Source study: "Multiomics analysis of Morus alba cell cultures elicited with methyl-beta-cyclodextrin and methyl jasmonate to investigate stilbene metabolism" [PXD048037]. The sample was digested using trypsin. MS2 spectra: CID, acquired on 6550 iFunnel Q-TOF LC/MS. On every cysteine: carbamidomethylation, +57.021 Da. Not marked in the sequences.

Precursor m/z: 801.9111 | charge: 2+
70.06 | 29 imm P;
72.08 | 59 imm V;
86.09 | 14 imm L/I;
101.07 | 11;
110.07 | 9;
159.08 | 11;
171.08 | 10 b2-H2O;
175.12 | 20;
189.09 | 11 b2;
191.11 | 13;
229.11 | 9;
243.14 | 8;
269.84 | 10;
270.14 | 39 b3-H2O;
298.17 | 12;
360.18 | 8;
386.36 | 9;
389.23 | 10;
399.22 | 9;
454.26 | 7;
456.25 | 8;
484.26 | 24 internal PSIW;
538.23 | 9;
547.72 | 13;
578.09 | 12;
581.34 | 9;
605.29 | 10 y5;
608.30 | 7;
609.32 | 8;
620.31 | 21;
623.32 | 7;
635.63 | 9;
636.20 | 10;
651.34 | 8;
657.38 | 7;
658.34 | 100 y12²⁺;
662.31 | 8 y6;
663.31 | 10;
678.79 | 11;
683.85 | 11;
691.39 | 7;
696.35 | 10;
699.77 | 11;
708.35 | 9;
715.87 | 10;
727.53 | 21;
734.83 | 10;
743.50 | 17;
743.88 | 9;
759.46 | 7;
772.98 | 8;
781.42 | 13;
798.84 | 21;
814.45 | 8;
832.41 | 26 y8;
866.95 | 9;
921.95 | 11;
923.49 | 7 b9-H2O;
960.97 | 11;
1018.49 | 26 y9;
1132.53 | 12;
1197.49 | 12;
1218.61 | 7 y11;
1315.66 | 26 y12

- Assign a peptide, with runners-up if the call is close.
  * TSVPSIWAVGDVTDR (99%)

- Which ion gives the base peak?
  m/z 658.34 corresponds to y12²⁺, i.e. the last 12 residues (PSIWAVGDVTDR), charge 2+.

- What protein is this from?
  Glutathione reductase (GR, A0A6G8IUB2), residues 380 to 394 (shared; other genes: 1).

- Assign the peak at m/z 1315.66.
  The peak at m/z 1315.66 is y12: the last 12 residues (PSIWAVGDVTDR), charge 1+.